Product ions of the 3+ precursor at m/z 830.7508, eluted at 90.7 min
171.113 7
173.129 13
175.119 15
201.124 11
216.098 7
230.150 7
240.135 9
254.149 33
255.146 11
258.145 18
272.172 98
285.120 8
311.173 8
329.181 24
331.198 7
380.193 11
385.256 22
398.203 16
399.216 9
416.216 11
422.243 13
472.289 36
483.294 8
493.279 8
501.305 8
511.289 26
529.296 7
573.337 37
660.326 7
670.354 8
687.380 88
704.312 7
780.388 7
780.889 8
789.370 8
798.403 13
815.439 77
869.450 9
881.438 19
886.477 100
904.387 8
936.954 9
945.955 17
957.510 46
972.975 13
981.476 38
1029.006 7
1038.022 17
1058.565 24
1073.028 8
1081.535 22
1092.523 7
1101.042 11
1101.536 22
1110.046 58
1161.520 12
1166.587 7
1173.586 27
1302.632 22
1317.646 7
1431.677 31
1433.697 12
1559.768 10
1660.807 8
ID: ASIGSLAETTKEEDTAAQNTSLPR, high
Monoisotopic mass: 2489.2245 Da
Bond coverage: 21 of 23
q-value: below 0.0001
Stretches of unproven order: A1-S2, I3-G4
Marked peaks: 175.119: y1, 272.172: y2, 385.256: y3, 472.289: y4, 573.337: y5, 687.380: y6, 815.439: y7, 886.477: y8, 957.510: y9, 1058.565: y10, 1173.586: y11, 1302.632: y12, 1431.677: y13, 1559.768: y14, 780.388: y14 2+, 1660.807: y15, 881.438: y16 2+, 945.955: y17 2+, 981.476: y18 2+, 1038.022: y19 2+, 1081.535: y20 2+, 1166.587: y22 2+, 329.181: b4, 416.216: b5, 529.296: b6, 1317.646: b13, 1110.046: b22 2+, 255.146: y2-NH3, 670.354: y6-NH3, 798.403: y7-NH3, 399.216: y7-H2O 2+, 869.450: y8-NH3, 936.954: y17-H2O 2+, 1029.006: y19-H2O 2+, 1073.028: y20-NH3 2+, 254.149: b3-H2O, 311.173: b4-H2O, 398.203: b5-H2O, 511.289: b6-H2O, 1101.042: b22-H2O 2+, 1101.536: b22-NH3 2+, 501.305: a6, 171.113: int IG, 173.129: int SI-CO, 201.124: int SI, 216.098: int NT, 230.150: int TK, 240.135: int KE-H2O, 258.145: int KE, 331.198: int TTK, 780.889: y14 2+ 13C

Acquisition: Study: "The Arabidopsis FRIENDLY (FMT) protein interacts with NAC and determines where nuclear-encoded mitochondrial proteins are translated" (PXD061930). The sample was sourced from Arabidopsis thaliana. Sample conditions: material: seedlings; time: 8 days growth, 6 h biotin labelling; medium: liquid medium; extract: streptavidin-purified biotinylated proteins, on-bead trypsin digest. Proteins were subjected to digestion with trypsin. MS instrument: Q Exactive Plus.